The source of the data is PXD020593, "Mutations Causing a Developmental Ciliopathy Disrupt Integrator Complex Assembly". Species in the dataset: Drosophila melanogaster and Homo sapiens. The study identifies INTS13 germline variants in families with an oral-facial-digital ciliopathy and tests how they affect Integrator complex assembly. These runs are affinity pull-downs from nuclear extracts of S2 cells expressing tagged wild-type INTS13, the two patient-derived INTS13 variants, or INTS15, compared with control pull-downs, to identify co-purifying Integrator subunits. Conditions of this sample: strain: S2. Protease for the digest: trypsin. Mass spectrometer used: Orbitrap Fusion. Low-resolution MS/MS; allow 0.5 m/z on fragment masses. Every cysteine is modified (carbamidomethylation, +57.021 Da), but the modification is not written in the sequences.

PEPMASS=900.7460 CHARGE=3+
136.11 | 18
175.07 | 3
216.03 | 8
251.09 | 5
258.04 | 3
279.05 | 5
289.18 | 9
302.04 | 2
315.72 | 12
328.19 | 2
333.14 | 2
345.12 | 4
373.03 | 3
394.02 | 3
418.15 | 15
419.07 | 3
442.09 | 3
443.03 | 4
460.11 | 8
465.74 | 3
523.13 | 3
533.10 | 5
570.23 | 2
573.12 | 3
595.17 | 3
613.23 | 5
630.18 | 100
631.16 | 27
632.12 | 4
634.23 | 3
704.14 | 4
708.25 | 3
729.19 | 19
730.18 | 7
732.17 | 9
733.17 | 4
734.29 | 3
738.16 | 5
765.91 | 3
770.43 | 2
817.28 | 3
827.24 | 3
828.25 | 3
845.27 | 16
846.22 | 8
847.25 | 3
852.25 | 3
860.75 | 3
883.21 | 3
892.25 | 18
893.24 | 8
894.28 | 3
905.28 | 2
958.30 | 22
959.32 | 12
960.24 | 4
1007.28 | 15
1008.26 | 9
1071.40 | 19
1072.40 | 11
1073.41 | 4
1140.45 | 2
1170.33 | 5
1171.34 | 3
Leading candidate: STMFQHIIISQEDYDYVPDENR
Probability: 99%
Modified residues: none; Elemental formula: C118H174N30O41S; Theoretical neutral mass: 2699.2173 Da; Error: -0.4 ppm; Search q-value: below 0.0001; From protein: Integrator complex subunit 1 (IntS1, Q9W1C5); Species: Drosophila melanogaster; Observed mass: 2699.216 Da
Peak assignments: 175.07 (y1), 418.15 (y3), 533.10 (y4), 630.18 (y5), 315.72 (y5^2), 729.19 (y6), 892.25 (y7), 1007.28 (y8), 1170.33 (y9), 595.17 (b5), 732.17 (b6), 845.27 (b7), 958.30 (b8), 1071.40 (b9), 765.91 (b13^2), 302.04 (b3-H2O), 827.24 (b7-H2O), 1140.45 (b10-H2O), 704.14 (a6), 817.28 (a7), 289.18 (y2 or b5-H2O^2), 419.07 (y3+i), 631.16 (y5+i), 730.18 (y6+i), 733.17 (b6+i), 846.22 (b7+i), 893.24 (y7+i), 959.32 (b8+i), 1008.26 (y8+i), 1072.40 (b9+i), 1171.34 (y9+i)